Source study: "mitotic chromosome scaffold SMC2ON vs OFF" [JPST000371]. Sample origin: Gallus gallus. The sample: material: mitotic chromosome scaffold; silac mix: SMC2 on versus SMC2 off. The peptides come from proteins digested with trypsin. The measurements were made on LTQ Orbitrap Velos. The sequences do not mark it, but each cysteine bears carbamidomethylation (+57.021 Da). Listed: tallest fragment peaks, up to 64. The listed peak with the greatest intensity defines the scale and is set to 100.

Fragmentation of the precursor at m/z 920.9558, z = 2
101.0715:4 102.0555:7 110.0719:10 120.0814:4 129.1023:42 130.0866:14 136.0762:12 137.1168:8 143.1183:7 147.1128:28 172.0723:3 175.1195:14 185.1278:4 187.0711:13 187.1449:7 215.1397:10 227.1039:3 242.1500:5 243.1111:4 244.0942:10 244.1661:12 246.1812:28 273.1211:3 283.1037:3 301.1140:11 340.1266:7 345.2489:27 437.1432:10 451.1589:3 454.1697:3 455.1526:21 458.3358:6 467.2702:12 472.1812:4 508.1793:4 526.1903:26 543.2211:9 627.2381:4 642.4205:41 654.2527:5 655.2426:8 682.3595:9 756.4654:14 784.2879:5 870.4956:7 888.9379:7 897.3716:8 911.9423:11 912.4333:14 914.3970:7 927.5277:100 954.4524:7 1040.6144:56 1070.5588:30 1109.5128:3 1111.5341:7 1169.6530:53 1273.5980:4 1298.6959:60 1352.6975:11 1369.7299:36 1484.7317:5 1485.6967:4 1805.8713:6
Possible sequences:
* GGGEGNAEELGNNPSLVVK, probability 0.99
Modifications: none
Chemical formula: C76H125N23O30
Precursor error: +0.4 ppm
Bonds covered: 14 of 18
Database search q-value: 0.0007
Observed mass: 1839.897 Da
Order not shown by the fragments: G5-N6, P14-S15
Assignments:
101.0715 4 n/a
102.0555 7 Imm-E
110.0719 10 n/a
120.0814 4 n/a
129.1023 42 y1-H2O+
130.0866 14 y1-NH3+
136.0762 12 n/a
137.1168 8 n/a
143.1183 7 n/a
147.1128 28 y1+
172.0723 3 b3+
175.1195 14 n/a
185.1278 4 n/a
187.0711 13 int GE
187.1449 7 n/a
215.1397 10 n/a
227.1039 3 n/a
242.1500 5 n/a
243.1111 4 int GNA
244.0942 10 int GGE
244.1661 12 n/a
246.1812 28 y2+
273.1211 3 a4+
283.1037 3 b4-H2O+
301.1140 11 b4+
340.1266 7 b5-H2O+
345.2489 27 y3+
437.1432 10 n/a
451.1589 3 n/a
454.1697 3 b6-H2O+
455.1526 21 b6-NH3+
458.3358 6 y4+
467.2702 12 n/a
472.1812 4 b6+
508.1793 4 n/a
526.1903 26 b7-NH3+
543.2211 9 b7+
627.2381 4 n/a
642.4205 41 y6+
654.2527 5 b8-H2O+
655.2426 8 b8-NH3+
682.3595 9 n/a
756.4654 14 y7+
784.2879 5 b9-NH3+
870.4956 7 y8+
888.9379 7 n/a
897.3716 8 b10-NH3+
911.9423 11 precursor-H2O++
912.4333 14 precursor-NH3++
914.3970 7 b10+
927.5277 100 y9+
954.4524 7 n/a
1040.6144 56 y10+
1070.5588 30 n/a
1109.5128 3 n/a
1111.5341 7 n/a
1169.6530 53 y11+
1273.5980 4 n/a
1298.6959 60 y12+
1352.6975 11 y13-NH3+
1369.7299 36 y13+
1484.7317 5 n/a
1485.6967 4 n/a
1805.8713 6 n/a